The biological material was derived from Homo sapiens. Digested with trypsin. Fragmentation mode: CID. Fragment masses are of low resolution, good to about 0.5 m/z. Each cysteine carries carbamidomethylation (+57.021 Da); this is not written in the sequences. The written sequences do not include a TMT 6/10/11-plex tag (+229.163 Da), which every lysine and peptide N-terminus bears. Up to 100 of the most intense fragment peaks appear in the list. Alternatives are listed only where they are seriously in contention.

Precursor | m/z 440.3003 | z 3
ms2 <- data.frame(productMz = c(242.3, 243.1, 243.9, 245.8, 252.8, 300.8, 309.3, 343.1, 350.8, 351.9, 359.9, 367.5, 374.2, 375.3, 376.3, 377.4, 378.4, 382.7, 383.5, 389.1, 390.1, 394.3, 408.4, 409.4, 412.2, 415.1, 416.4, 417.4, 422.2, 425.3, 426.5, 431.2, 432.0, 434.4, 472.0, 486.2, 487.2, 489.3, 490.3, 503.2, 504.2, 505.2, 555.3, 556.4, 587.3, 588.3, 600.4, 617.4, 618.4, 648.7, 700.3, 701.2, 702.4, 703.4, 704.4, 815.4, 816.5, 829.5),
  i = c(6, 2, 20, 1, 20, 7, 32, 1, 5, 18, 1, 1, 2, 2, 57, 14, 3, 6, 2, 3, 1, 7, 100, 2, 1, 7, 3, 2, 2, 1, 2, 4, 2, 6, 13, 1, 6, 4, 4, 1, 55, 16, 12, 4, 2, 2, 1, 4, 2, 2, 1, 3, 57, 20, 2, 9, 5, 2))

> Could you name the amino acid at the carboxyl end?
K = lysine.

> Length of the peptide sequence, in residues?
It contains 7 residues.

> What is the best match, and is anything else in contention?
IVLFLQK
Confidence: 0.99

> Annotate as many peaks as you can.
376.3 [y1], 504.2 [y2], 252.8 [y2 2+], 617.4 [y3], 309.3 [y3 2+], 382.7 [y4 2+], 555.3 [b3], 702.4 [b4], 351.9 [b4 2+], 815.4 [b5], 408.4 [b5 2+], 472.0 [b6 2+], 487.2 [y2-NH3], 377.4 [y1 isotope], 505.2 [y2 isotope], 556.4 [b3 isotope], 618.4 [y3 isotope], 703.4 [b4 isotope], 816.5 [b5 isotope]